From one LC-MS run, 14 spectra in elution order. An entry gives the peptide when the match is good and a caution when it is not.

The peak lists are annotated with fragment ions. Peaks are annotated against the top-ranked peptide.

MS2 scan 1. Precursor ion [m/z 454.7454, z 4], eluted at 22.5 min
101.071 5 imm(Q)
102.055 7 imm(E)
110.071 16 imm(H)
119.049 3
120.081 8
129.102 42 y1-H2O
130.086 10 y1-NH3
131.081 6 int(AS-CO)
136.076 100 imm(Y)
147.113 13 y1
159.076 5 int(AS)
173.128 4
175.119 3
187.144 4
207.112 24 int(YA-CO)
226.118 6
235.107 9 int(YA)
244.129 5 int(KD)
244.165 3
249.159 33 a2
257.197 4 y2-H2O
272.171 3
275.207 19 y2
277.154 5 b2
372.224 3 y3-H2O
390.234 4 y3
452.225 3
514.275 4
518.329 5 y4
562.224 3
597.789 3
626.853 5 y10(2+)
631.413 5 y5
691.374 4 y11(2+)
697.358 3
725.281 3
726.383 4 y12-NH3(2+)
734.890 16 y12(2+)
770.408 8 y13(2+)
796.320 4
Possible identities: {"LYASENHQEILKDKK": "firm, 99%"}

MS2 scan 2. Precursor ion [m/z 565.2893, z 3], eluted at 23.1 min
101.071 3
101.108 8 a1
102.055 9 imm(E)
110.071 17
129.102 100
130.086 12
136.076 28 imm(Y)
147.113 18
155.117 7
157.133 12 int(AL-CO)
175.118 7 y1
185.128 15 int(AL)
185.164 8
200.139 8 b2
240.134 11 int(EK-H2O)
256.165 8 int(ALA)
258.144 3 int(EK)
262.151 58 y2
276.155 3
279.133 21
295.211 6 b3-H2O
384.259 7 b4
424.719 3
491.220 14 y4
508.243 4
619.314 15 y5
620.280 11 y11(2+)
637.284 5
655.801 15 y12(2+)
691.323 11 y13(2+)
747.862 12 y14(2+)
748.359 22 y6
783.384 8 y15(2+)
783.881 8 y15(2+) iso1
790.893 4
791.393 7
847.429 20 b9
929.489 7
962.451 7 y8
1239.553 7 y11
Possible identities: {"KALAAGGYDVEKNN[Deamidated]SR": "firm, 98%"}
Protein: Histone H1.5 (H1-5, P16401)

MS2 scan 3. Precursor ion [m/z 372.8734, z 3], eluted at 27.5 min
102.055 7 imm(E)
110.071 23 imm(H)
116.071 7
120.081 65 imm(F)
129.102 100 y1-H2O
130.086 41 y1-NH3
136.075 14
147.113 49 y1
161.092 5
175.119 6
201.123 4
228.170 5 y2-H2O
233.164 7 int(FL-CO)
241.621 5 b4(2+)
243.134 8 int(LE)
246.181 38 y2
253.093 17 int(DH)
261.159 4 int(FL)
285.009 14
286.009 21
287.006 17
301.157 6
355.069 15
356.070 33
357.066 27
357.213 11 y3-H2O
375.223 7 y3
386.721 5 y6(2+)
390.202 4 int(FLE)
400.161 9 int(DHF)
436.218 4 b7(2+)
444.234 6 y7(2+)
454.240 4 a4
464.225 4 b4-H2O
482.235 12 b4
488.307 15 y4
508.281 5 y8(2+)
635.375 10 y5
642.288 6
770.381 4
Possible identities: {"TKDHFLEVK": "firm, 99%"}
Protein: Cell migration-inducing and hyaluronan-binding protein (CEMIP, Q8WUJ3)

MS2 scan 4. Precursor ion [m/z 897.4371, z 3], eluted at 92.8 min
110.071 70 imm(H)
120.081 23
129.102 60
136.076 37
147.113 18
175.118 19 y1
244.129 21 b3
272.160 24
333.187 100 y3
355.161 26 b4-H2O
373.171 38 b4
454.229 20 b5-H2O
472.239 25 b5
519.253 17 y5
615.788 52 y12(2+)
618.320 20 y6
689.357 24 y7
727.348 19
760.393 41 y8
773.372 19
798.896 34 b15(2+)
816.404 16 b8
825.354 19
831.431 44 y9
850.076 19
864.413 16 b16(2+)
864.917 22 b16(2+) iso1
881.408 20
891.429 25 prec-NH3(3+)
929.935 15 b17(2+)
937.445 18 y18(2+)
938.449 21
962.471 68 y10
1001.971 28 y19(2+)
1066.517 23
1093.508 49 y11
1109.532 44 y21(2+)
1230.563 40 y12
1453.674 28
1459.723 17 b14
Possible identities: {"AATEVSKELSESQVHMMAAAVADGTR with an M+1 precursor": "good, 90%"}
Protein: A-kinase anchor protein 12 (AKAP12, Q02952)

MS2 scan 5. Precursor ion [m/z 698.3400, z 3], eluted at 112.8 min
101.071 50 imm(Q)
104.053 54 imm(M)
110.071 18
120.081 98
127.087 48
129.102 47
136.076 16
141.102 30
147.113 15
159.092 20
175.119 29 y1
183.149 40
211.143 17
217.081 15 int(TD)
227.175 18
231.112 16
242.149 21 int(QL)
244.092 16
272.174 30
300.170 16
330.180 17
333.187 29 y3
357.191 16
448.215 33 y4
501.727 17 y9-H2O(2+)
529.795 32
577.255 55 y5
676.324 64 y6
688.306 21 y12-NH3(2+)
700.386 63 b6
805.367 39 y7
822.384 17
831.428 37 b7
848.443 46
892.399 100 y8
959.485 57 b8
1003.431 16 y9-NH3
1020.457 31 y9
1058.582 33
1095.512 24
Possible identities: {"KLETDLMQLQSEVEDASR with an M+1 precursor": "tentative, 45%", "KLETDLMQLQ[Deamidated]SEVEDASR": "speculative, 25%", "KLETDLMQ[Deamidated]LQSEVEDASR": "speculative, 20%"}
Protein: Myosin-3 (MYH3, P11055)

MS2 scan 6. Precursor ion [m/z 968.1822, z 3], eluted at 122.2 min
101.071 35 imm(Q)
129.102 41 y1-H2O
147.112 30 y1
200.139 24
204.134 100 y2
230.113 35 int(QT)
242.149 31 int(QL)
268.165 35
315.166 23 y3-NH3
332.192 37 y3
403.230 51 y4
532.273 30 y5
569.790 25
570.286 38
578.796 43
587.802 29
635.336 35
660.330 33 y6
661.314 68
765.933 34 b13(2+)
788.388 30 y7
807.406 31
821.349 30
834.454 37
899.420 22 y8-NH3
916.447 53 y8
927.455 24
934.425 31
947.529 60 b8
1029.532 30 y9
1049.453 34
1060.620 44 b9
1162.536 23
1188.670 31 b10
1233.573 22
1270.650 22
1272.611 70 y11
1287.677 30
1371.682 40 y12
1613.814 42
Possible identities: {"EVLHNQLLLQTQLVDQLQQQEAQGK with an M+1 precursor": "fair, 70%", "EVLHNQLLLQTQ[Deamidated]LVDQLQQQEAQGK": "speculative, 20%"}
A deamidated peptide is hard to tell from a heavier isotope of the unmodified one.
Protein: Golgin subfamily A member 2 (GOLGA2, Q08379)

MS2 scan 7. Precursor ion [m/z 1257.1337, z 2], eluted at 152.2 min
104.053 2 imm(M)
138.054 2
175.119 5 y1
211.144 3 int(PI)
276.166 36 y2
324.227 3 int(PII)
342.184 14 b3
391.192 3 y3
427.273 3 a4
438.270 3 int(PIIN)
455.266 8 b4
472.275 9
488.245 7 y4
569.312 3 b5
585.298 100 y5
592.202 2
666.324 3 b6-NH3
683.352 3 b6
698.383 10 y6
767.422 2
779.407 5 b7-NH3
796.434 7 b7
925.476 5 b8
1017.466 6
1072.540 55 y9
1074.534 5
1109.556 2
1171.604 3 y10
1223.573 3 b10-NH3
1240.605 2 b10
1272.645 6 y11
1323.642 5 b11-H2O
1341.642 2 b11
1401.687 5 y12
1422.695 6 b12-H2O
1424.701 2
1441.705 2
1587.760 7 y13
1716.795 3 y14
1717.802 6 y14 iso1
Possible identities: {"MPIINNLEWETVPNYLPPDTR with an M+1 precursor": "good, 90%"}
Protein: rRNA methyltransferase 3, mitochondrial (MRM3, Q9HC36)

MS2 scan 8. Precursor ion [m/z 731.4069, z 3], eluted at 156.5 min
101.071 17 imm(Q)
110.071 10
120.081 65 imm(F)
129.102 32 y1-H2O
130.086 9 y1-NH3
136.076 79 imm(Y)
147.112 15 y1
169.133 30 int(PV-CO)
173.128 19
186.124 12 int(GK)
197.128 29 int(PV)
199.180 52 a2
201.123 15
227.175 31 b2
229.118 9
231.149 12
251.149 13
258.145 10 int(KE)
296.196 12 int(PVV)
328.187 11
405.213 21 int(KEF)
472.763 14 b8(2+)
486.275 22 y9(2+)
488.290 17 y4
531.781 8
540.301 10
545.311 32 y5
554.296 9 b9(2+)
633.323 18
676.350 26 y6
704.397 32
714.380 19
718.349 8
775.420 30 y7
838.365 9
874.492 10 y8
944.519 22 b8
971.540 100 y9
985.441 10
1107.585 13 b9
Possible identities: {"ILGKEFQQYLPVVMGPLMK with an M+1 precursor": "good, 90%"}
Protein: Importin-5 (IPO5, O00410)

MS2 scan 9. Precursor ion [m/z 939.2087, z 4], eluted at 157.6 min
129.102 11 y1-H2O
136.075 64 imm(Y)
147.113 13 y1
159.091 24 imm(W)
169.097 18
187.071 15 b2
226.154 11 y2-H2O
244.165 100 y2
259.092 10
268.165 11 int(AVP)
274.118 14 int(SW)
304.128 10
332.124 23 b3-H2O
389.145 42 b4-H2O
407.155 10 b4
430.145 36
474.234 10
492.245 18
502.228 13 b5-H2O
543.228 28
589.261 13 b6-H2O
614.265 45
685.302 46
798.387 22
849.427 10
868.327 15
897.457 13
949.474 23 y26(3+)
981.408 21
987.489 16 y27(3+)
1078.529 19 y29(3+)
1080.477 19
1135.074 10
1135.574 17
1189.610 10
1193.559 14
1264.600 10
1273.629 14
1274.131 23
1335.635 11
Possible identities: {"EGYGLSWNPNLSGHLLSASDDHTIC[Carbamidomethyl]LWDISAVPK with an M+1 precursor": "tentative, 60%"}

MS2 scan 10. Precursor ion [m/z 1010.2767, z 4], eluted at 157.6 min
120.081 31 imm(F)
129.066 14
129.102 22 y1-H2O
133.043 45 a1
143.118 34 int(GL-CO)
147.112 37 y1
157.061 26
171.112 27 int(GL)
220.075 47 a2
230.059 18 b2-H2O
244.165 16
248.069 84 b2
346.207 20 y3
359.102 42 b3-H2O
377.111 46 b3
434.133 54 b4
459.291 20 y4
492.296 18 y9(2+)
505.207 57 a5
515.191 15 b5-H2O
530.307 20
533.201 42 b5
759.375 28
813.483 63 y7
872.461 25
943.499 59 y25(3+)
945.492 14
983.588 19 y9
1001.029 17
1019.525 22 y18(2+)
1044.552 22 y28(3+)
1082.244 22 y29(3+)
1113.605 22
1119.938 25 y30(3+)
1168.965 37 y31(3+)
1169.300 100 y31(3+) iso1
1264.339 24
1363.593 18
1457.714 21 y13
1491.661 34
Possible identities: {"C[Carbamidomethyl]SEGVFLLTTTPRPVIVEPLEQLDDEDGLPEKLAQK with an M+1 precursor": "good, 90%"}
Protein: Splicing factor, proline- and glutamine-rich (SFPQ, P23246)

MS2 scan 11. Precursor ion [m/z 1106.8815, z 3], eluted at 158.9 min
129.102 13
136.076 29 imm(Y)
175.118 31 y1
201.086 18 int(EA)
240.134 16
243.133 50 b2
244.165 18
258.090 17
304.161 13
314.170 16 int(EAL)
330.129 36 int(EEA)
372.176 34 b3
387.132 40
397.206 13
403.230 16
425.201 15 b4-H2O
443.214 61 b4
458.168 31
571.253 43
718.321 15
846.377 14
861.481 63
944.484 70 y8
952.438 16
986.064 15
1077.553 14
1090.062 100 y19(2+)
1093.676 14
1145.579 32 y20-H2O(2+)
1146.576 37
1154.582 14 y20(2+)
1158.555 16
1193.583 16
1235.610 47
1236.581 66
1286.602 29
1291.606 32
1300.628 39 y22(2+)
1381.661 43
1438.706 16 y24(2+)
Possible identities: {"LEEALYEYQ[Deamidated]PLQIETYGPHVPELEMLGR": "fair, 80%", "LEEALYEYQPLQIETYGPHVPELEMLGR with an M+1 precursor": "speculative, 10%"}
A deamidated peptide is hard to tell from a heavier isotope of the unmodified one.
Protein: CDK-activating kinase assembly factor MAT1 (MNAT1, P51948)

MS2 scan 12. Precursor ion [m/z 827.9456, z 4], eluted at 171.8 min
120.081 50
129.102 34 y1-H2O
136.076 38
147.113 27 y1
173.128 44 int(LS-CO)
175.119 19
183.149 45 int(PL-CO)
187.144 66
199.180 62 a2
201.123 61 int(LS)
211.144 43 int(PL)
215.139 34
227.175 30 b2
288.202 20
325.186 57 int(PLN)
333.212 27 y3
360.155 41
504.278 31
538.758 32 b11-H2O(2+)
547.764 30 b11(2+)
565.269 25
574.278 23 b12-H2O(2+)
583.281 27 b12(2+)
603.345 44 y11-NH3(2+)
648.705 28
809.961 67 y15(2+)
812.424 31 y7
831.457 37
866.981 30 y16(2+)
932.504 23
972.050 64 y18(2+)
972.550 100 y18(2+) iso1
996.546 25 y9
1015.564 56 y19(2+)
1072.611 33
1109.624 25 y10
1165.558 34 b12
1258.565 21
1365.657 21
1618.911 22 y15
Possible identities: {"LLGTQHGEGNSALSPLNPGELLIALHNIDSVK with an M+1 precursor": "good, 90%"}
Protein: Symplekin (SYMPK, Q92797)

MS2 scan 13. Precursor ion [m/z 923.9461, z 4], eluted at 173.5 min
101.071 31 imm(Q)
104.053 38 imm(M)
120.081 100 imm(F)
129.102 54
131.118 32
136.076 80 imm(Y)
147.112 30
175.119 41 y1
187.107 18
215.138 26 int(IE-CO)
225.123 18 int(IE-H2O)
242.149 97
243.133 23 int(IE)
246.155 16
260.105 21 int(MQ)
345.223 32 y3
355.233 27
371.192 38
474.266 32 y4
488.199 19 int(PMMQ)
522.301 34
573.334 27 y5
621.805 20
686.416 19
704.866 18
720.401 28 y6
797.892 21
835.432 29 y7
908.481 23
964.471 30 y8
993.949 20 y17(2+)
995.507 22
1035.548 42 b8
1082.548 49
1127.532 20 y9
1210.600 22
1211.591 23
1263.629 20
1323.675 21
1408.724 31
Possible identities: {"KIEFEQFLPMMQAISNN[Deamidated]KDQATYEDFVEGLR": "speculative, 30%", "KIEFEQFLPMMQAISN[Deamidated]NKDQATYEDFVEGLR": "speculative, 30%", "KIEFEQFLPMMQAISNNKDQ[Deamidated]ATYEDFVEGLR": "speculative, 25%"}
The doubt is over which residue is modified.
Protein: Myosin light chain 1/3, skeletal muscle isoform (MYL1, P05976)

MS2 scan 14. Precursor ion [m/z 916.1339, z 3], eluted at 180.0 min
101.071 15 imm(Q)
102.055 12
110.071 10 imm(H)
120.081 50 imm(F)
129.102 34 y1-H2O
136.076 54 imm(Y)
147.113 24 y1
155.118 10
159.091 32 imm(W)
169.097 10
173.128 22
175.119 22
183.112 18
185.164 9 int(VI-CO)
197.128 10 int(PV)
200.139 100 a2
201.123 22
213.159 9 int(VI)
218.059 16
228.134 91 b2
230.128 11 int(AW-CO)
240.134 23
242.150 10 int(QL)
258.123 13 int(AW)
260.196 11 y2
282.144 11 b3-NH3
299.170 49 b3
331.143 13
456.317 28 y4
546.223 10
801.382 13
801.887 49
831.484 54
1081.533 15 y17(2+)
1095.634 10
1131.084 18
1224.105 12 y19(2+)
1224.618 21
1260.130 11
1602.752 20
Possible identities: {"NLAWVDSDQLLYQHFWC[Carbamidomethyl]LPVIK with an M+1 precursor": "good, 90%"}
Protein: Large ribosomal subunit protein mL37 (MRPL37, Q9BZE1)

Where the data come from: The origin of the sample is Homo sapiens. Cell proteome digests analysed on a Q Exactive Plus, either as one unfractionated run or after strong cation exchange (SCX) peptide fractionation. Sample conditions: method: strong cation exchange fractionation; extract: strong cation exchange peptide fraction; fraction: SCX fraction X. The proteins underwent trypsin digestion. MS2 fragmentation method: HCD.